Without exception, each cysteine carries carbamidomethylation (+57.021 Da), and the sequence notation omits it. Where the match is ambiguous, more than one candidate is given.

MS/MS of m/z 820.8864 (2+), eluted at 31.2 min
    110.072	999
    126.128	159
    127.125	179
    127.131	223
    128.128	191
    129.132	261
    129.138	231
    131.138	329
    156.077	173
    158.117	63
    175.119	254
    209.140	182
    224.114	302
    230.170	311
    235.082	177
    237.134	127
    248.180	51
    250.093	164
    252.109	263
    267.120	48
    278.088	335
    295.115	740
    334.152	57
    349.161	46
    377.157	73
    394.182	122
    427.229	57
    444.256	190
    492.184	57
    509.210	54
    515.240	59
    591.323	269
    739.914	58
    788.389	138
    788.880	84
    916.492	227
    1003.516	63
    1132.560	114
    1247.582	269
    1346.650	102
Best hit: [Carbamyl]-NHVDESPVEFPATR
How sure: high, 99%
Modifications: carbamylation on the N-terminus
Error: -0.5 ppm
Explained intensity: 55%
Backbone bonds with an ion: 8 of 13
Protein match: DNA (cytosine-5)-methyltransferase 3B (DNMT3B, Q9UBC3)
Residues: 131-144
Taxon: Homo sapiens
Precursor neutral mass: 1639.758 Da
Residues the ladder does not order: N1-H2, P7-E9, P11-T13
Peak annotations: H immonium at 110.072; y1 at 175.119; internal HV-CO at 209.140; internal HV at 237.134; a2 at 267.120; b2-NH3 at 278.088; b2 at 295.115; b3-NH3 at 377.157; b3 at 394.182; y4-NH3 at 427.229; y4 at 444.256; b4-NH3 at 492.184; b4 at 509.210; y5 at 591.323; y8 at 916.492; y9 at 1003.516; y10 at 1132.560; y11 at 1247.582; y12 at 1346.650

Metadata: Organism of origin: Homo sapiens. FASP tryptic digestion, TMT-10plex labelling, pooled and separated by HiRIEF isoelectric focusing (IPG strips), fractions run on nano C18 LC with Q Exactive, HCD MS/MS top 5. Sample details: strain: U1810; material: lung cancer cell line cells; time: 32 h after transfection; method: TMT-10plex, HiRIEF, Q Exactive. Enzyme used for proteolysis: trypsin. Tandem mass spectra were obtained by HCD.